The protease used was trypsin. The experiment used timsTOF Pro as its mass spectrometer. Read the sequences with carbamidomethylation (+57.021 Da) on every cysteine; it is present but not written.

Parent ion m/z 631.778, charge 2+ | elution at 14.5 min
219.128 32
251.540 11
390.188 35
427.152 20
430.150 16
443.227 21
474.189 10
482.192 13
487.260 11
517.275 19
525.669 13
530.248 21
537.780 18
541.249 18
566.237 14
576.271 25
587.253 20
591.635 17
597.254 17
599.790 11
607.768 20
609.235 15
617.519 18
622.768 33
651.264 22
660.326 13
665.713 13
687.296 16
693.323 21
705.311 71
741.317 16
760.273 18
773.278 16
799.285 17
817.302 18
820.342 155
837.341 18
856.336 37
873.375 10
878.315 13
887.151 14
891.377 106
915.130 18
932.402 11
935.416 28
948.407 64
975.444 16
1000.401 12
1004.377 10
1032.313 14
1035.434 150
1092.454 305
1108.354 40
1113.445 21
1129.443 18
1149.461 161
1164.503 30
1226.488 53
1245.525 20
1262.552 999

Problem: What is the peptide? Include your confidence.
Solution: LGGSGADEWGGEK
Estimated probability: 99%

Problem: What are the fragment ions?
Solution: 443.227 [b6], 566.237 [y12-H2O++], 576.271 [y5], 687.296 [b8], 705.311 [y6], 820.342 [y7], 873.375 [b9], 891.377 [y8], 948.407 [y9], 1035.434 [y10], 1092.454 [y11], 1149.461 [y12], 1262.552 [prec]